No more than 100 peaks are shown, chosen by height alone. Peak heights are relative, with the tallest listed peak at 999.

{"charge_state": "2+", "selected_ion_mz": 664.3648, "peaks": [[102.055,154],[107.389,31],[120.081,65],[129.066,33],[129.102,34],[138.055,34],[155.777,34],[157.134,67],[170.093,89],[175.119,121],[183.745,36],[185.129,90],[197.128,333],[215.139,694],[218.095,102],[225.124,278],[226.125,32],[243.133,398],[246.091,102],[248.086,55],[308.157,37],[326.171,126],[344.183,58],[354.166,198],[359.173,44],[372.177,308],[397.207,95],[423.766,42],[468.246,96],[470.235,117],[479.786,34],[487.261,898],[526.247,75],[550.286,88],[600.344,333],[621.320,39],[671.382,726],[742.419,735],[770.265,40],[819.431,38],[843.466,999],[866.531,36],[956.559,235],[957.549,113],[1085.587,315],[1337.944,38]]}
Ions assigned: 102.055 (a1), 157.134 (internal-AL-CO), 175.119 (y1), 185.129 (internal-AL), 215.139 (a2), 225.124 (b2-H2O), 226.125 (b2-H2O iso1), 243.133 (b2), 344.183 (a3), 354.166 (b3-H2O), 372.177 (b3), 470.235 (y4-NH3), 487.261 (y4), 600.344 (y5), 671.382 (y6), 742.419 (y7), 843.466 (y8), 956.559 (y9), 1085.587 (y10)
Shortlist: {"EIELTAALPSQR": "99%"}
Modifications: none
Calculated monoisotopic mass: 1326.7143 Da
Cleavages seen: 8 of 11
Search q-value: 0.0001
Measured neutral mass: 1326.715 Da
Stretches of unproven order: E1-I2, P9-Q11

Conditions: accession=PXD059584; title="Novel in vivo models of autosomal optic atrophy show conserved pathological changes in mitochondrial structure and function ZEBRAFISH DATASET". In terms of species, the sample is from Danio rerio. Digestion enzyme: trypsin. The data come from Q Exactive. Fragments with a clear isotope pattern were recalculated as singly charged ions.